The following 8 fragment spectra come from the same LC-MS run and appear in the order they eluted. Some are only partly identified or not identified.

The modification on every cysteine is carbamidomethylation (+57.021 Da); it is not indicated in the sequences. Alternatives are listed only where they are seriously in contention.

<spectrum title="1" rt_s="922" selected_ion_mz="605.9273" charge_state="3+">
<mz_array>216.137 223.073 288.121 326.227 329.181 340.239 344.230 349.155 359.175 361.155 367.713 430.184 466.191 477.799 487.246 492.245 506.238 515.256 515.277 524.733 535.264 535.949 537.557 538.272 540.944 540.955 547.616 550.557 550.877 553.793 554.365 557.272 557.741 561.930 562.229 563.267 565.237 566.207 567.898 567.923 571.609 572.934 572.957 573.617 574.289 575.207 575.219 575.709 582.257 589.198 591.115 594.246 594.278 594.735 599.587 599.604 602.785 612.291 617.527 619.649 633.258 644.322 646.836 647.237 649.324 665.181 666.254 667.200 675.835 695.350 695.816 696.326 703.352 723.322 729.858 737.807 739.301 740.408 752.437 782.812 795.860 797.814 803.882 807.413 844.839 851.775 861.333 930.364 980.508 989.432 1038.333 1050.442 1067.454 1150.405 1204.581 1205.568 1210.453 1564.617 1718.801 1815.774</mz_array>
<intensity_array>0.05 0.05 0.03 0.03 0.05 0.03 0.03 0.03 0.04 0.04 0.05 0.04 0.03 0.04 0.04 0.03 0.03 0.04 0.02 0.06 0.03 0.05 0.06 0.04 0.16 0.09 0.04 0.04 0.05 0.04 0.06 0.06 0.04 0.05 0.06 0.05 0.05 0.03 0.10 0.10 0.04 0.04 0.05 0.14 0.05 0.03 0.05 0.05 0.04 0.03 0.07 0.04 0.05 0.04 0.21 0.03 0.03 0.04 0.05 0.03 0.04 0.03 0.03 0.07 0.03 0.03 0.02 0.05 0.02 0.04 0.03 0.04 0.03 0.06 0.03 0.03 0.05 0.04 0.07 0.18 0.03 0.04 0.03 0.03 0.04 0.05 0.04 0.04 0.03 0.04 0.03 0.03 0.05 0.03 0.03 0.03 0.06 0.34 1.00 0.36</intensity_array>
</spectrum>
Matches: no peptide assigned

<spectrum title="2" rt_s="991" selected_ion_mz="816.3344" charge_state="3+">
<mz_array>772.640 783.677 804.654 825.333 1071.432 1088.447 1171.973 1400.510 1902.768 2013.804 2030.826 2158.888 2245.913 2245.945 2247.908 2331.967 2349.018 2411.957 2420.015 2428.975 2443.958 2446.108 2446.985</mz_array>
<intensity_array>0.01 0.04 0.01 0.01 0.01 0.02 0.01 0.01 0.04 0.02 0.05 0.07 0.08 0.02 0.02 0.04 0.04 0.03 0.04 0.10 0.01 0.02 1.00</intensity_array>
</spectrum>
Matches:
#1 NSSQQDNSSRES(+79.97)PSLEDEETK, 0.50
#2 NSSQQDNSS(+79.97)RESPSLEDEETK, 0.15
#3 NSSQQDNS(+79.97)SRESPSLEDEETK, 0.15
Positional isomers that this scan does not fully resolve.
Peaks accounted for, taking the likeliest candidate:
  1902.768 y16+
  2030.826 y17+ +Q
  2158.888 y18+ +Q
  2245.913 y19+ +S
  1400.510 b12+
  2013.804 y17-NH3+
  1071.432 y18-NH3++
  783.677 precursor-H3PO4+++
  2446.985 precursor+

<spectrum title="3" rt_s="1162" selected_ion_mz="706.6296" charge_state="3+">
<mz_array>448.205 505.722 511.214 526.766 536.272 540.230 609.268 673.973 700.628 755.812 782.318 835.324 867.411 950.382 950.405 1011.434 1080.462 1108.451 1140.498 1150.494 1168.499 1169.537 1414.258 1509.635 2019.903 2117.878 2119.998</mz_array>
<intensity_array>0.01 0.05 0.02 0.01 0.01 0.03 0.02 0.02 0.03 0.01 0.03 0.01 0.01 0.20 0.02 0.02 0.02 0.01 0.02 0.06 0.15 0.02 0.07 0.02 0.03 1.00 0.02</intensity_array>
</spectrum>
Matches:
#1 RKNS(+79.97)TDLDSAPEDPTS(+79.97)PK, 0.55
#2 RKNST(+79.97)DLDSAPEDPTS(+79.97)PK, 0.20
#3 RKNS(+79.97)TDLDSAPEDPT(+79.97)SPK, 0.10
Positional isomers that this scan does not fully resolve.
Peaks accounted for, taking the likeliest candidate:
  609.268 y5+
  950.382 y8+ +PED
  511.214 y9++ +A
  1108.451 y10+ +S
  782.318 b6+
  448.205 b7++ +L
  505.722 b8++ +D
  1168.499 b10+ +SA
  1509.635 b13+ +PED
  835.324 y7-H2O+
  540.230 b9-H2O++
  1150.494 b10-H2O+
  1140.498 a10+
  673.973 precursor-H3PO4+++
  700.628 precursor-H2O+++
  2117.878 precursor+

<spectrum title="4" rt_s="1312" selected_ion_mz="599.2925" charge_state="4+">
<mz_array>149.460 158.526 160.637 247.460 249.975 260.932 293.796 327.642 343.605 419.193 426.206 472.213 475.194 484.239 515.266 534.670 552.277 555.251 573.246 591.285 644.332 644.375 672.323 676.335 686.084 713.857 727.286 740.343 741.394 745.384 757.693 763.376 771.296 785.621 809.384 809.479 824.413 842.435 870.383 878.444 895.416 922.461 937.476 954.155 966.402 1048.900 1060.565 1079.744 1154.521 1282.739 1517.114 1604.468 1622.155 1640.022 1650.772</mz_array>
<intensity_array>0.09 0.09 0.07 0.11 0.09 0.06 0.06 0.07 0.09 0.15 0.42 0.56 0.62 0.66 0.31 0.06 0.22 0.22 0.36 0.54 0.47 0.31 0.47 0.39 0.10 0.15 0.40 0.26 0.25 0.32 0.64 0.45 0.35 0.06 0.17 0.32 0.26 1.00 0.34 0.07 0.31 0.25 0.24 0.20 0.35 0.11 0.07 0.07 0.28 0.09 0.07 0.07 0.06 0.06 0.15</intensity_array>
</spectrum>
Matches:
#1 ADRETVAVKPTENNEEEFTSK, 0.90
Peaks accounted for:
  740.343 y6+
  472.213 b4+
  672.323 b6+ +TV
  842.435 b8+ +AV
  763.376 b14++
  552.277 b15+++ +E
  966.402 y8-NH3+
  555.251 b5-H2O+
  824.413 b8-H2O+
  644.332 a6+

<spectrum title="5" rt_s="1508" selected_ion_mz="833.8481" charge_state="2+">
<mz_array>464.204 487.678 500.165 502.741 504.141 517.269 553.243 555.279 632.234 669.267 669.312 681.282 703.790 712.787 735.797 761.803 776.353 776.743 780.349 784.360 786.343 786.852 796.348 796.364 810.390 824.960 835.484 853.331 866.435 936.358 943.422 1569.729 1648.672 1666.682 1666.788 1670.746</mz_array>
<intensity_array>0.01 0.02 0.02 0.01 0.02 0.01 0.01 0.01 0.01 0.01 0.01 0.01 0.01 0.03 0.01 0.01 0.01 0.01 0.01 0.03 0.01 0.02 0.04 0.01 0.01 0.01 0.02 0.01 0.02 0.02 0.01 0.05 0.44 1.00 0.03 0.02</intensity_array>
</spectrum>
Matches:
#1 EIYT(+79.97)HFTCATDTK, 0.50
#2 EIY(+79.97)THFTCATDTK, 0.35
Positional isomers that this scan does not fully resolve.
Peaks accounted for, taking the likeliest candidate:
  796.348 y7+
  943.422 y8+ +F
  712.787 y11++ +YT(+79.97)H
  517.269 y5-H2O+
  703.790 y11-H2O++
  853.331 b6-H2O+
  553.243 b9-H3PO4++
  1666.682 precursor+

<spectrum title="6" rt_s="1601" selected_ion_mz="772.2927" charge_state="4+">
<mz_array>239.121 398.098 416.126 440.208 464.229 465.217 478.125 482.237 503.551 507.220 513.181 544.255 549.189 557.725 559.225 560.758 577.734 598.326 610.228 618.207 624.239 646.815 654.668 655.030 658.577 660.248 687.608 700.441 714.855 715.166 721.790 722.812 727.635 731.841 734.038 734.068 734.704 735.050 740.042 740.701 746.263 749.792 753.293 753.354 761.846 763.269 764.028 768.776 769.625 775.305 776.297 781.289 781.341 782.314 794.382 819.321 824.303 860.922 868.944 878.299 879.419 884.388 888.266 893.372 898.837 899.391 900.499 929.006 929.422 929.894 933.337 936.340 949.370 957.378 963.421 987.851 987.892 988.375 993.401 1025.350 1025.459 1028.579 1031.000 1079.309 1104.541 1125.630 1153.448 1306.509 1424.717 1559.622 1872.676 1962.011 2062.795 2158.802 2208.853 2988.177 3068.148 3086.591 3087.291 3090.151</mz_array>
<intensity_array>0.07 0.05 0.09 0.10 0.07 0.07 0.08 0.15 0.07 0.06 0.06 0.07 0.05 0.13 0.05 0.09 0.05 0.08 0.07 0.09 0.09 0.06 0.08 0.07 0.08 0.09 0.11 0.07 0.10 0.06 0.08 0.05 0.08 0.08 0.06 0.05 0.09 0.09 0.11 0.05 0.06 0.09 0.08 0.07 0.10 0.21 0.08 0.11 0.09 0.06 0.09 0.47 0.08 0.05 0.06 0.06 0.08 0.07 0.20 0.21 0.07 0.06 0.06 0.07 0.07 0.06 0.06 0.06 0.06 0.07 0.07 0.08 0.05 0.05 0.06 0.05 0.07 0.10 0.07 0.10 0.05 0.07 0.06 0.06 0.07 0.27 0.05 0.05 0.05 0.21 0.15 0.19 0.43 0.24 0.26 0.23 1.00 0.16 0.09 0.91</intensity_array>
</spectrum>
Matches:
#1 CRDDSFFGETSHNY(+79.97)HKFDSEY(+79.97)ER, 0.90
Peaks accounted for:
  763.269 y5+
  878.299 y6+ +D
  1025.350 y7+ +F
  513.181 y7++
  1153.448 y8+ +K
  824.303 y11++ +NY(+79.97)H
  936.340 y13++ +SH
  2158.802 y16+ +GET
  781.289 b6+
  557.725 b9++ +FGE
  898.837 b14++
  2208.853 b17+ +HKF
  775.305 b18+++ +D

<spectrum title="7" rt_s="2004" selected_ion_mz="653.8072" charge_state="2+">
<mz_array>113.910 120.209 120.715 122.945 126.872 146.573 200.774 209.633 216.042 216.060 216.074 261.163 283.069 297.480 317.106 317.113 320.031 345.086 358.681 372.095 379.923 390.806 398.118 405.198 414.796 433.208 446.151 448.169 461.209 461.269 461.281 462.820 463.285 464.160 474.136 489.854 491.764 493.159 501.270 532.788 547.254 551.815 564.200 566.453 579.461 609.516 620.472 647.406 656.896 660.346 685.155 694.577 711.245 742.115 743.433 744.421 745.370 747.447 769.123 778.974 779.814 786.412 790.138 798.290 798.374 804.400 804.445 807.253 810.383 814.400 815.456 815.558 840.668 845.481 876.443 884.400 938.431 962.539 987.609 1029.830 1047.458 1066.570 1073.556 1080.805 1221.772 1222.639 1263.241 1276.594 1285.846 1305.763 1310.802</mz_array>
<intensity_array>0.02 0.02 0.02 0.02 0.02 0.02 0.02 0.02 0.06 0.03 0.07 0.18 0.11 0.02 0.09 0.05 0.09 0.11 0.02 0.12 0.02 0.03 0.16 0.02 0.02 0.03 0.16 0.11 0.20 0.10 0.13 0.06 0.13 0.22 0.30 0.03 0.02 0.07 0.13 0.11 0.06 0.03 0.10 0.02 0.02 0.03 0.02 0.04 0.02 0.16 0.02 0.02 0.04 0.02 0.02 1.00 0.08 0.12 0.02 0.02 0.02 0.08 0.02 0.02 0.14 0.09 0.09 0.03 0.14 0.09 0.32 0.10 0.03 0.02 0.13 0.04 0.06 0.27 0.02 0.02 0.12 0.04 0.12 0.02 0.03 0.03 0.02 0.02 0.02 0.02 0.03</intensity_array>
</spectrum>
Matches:
#1 Y(+79.97)TFAPSVSLNK, 0.90
Peaks accounted for:
  461.269 y4+
  744.421 y7+ +PSV
  815.456 y8+ +A
  345.086 b2+ +Y(+79.97)T
  474.136 b3-H2O+
  216.042 a1+
  464.160 a3+

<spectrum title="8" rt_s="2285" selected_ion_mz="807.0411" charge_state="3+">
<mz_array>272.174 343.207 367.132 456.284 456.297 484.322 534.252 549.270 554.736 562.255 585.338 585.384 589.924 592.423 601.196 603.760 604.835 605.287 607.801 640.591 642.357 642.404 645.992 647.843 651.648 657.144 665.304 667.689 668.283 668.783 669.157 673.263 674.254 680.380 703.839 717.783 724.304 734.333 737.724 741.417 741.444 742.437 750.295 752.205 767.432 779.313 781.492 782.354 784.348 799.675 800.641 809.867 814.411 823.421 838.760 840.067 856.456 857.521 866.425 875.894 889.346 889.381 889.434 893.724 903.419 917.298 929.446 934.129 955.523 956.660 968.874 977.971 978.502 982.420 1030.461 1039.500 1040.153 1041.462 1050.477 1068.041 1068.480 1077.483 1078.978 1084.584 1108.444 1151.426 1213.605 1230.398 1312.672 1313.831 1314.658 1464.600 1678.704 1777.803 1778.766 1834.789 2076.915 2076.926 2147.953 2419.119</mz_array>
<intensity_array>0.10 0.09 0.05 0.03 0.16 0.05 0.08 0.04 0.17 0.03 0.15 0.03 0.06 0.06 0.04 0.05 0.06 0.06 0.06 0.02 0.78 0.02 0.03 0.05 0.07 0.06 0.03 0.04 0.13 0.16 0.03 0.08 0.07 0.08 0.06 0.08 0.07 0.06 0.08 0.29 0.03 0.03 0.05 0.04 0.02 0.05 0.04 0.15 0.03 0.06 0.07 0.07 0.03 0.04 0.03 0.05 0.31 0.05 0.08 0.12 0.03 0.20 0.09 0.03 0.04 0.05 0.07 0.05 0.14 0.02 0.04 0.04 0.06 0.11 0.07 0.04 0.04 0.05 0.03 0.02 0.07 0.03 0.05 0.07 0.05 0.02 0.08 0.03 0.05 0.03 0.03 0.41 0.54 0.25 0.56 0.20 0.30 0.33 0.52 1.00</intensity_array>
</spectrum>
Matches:
#1 KHPDADSLY(+79.97)VEEVDVGEIAPR, 0.99
Peaks accounted for:
  272.174 y2+ +PR
  343.207 y3+ +A
  456.297 y4+ +I
  585.338 y5+ +E
  642.357 y6+ +G
  741.417 y7+ +V
  856.456 y8+ +D
  955.523 y9+ +V
  1084.584 y10+ +E
  1213.605 y11+ +E
  1312.672 y12+ +V
  1077.483 y19++
  549.270 b5+
  603.760 b10++
  668.283 b11++ +E
  1464.600 b12+ +E
  782.354 b13++ +V
  1678.704 b14+ +D
  1777.803 b15+ +V
  889.381 b15++
  1834.789 b16+ +G
  982.420 b17++ +E
  2076.915 b18+ +I
  2147.953 b19+ +A
  647.843 y12-H2O++
  1068.480 y19-H2O++
  724.304 b12-NH3++
  1030.461 b18-NH3++
  2419.119 precursor+
  668.783 b11++ M+1

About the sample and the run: Biological source: Homo sapiens. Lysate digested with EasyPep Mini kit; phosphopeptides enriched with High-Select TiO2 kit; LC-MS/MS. Sample details: strain: HEK293T; material: cell lysate; extract: TiO2 phosphopeptide enrichment. The digesting enzyme was trypsin.